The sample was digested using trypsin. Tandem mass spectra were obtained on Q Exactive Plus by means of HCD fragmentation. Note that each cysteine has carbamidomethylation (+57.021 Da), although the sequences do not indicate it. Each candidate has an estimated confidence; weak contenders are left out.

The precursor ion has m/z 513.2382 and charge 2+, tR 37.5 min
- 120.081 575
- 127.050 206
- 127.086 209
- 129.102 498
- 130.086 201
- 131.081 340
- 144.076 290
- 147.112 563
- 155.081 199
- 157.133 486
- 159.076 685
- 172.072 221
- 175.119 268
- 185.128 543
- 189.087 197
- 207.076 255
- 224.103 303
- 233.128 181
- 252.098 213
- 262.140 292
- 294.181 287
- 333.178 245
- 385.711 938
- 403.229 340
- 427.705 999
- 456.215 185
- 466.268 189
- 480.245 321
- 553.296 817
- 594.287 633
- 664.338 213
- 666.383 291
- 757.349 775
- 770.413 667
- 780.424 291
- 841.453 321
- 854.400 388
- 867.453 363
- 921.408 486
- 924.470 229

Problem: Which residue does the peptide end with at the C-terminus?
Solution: K, that is, lysine.

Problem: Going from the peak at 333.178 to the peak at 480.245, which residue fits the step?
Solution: The step is 147.067; phenylalanine (F) has residue mass 147.068 and matches it.

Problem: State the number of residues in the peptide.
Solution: Its length is 9 residues.

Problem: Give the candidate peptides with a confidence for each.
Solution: NGPYNFADK (confidence 0.99)

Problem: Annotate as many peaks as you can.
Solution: Imm-F (120.081), y1-18 (129.102), y1-17 (130.086), a2 (144.076), y1 (147.112), b2 (172.072), b3-17 (252.098), y2 (262.140), y3 (333.178), y7^2+ (427.705), y8^2+ (456.215), y4 (480.245), y5 (594.287), y6 (757.349), y7 (854.400)

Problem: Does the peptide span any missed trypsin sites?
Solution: Zero missed sites.